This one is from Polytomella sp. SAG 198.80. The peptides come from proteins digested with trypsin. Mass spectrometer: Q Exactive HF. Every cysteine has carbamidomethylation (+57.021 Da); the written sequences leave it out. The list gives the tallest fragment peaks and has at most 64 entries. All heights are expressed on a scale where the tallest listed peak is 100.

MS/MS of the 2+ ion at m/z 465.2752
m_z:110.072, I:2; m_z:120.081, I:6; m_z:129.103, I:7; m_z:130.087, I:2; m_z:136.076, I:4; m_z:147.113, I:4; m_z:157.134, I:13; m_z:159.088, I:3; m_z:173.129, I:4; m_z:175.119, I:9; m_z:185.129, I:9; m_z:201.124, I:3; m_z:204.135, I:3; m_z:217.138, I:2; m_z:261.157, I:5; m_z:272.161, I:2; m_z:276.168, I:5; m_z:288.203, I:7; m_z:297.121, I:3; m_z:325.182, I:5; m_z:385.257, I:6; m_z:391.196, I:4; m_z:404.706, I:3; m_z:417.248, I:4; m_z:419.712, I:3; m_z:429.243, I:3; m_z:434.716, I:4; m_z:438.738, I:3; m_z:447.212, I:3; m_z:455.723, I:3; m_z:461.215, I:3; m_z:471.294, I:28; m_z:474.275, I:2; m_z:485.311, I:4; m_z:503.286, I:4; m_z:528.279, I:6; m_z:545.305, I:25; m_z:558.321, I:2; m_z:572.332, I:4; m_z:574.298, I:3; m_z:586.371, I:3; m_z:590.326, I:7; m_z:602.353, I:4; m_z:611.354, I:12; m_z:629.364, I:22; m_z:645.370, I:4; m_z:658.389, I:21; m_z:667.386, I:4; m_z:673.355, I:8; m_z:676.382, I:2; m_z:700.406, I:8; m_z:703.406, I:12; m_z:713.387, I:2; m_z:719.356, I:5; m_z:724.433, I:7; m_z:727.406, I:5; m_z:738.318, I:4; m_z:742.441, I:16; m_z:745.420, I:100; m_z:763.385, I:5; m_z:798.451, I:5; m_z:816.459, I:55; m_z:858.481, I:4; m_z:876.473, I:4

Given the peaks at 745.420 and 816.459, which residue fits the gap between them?
Gap of 71.039 observed, consistent with residue mass 71.037 for alanine (A).

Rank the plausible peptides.
LASLQELR (99%)

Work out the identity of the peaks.
175.119 -> y1; 288.203 -> y2; 417.248 -> y3; 545.305 -> y4; 658.389 -> y5; 745.420 -> y6; 816.459 -> y7; 185.129 -> b2; 272.161 -> b3; 528.279 -> y4-NH3; 727.406 -> y6-H2O; 798.451 -> y7-H2O; 157.134 -> a2; 173.129 -> internal SL-CO; 201.124 -> internal SL

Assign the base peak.
That peak, m/z 745.420, is y6: the last 6 residues (SLQELR), charge 1+.

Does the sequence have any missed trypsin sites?
None.

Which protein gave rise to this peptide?
ATP-dependent RNA helicase Ski2/MTR4 C-terminal domain-containing protein (PPAR00522_LOCUS15418, A0A7S0YKV1, Polytomella parva), residues 63 to 70.

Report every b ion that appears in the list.
b2 and b3.